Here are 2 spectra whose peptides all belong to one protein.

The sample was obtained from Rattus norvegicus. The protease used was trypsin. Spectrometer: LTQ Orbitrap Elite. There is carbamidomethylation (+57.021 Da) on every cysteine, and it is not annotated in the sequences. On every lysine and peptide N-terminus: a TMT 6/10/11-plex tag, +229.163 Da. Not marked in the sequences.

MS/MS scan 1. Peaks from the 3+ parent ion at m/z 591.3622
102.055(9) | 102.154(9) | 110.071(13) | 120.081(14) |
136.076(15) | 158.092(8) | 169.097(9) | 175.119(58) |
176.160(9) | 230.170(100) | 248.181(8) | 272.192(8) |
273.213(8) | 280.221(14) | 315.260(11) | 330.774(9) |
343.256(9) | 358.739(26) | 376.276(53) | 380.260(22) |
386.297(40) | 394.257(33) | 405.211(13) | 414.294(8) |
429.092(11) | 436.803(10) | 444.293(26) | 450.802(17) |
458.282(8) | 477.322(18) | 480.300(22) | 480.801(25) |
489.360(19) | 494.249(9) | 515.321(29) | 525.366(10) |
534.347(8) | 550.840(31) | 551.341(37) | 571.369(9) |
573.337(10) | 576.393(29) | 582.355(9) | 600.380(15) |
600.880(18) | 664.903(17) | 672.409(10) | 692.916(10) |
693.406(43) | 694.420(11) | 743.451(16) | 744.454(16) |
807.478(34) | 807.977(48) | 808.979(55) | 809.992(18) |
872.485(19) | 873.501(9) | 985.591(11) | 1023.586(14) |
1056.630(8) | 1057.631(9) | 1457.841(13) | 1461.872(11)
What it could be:
- KEALEAVEGLVR (99%)
Peak annotations: [(102.055, "E immonium"), (158.092, "y(1)-NH3"), (175.119, "y(1)"), (230.170, "intact tag"), (358.739, "b(2)(2+)"), (394.257, "b(3)(2+)"), (444.293, "y(4)"), (450.802, "b(4)(2+)"), (515.321, "b(5)(2+)"), (550.840, "b(6)(2+)"), (551.341, "b(6)(2+)+i"), (573.337, "y(5)"), (600.380, "b(7)(2+)"), (600.880, "b(7)(2+)+i"), (664.903, "b(8)(2+)"), (672.409, "y(6)"), (693.406, "b(9)(2+)"), (743.451, "y(7)"), (872.485, "y(8)")]

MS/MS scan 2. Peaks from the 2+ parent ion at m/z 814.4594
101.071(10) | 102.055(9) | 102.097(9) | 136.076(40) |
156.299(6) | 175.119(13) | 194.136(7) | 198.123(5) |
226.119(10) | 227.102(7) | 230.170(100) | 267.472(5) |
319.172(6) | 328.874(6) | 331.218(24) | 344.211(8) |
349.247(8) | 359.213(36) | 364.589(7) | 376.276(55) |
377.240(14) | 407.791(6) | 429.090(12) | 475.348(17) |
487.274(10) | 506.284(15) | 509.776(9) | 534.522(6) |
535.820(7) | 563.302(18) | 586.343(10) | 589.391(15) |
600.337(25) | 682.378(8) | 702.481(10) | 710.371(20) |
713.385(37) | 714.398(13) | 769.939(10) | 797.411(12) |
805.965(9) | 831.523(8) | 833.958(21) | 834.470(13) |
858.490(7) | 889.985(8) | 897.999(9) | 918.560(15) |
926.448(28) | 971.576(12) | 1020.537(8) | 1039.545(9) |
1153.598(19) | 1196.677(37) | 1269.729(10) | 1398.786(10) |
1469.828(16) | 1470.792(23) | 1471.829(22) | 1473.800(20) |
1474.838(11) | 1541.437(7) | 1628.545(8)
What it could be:
- EFGFSELNVK (99%)
Peak annotations: [(102.055, "E immonium"), (230.170, "intact tag"), (331.218, "a(1)"), (359.213, "b(1)"), (376.276, "y(1)"), (475.348, "y(2)"), (506.284, "b(2)"), (563.302, "b(3)"), (589.391, "y(3)"), (682.378, "a(4)"), (702.481, "y(4)"), (710.371, "b(4)"), (797.411, "b(5)"), (805.965, "precursor-NH3(2+)"), (831.523, "y(5)"), (918.560, "y(6)"), (926.448, "b(6)"), (1039.545, "b(7)"), (1153.598, "b(8)"), (1269.729, "y(9)")]

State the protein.
Cytoskeleton-associated protein 5 (Ckap5, A0A8I6ALB1).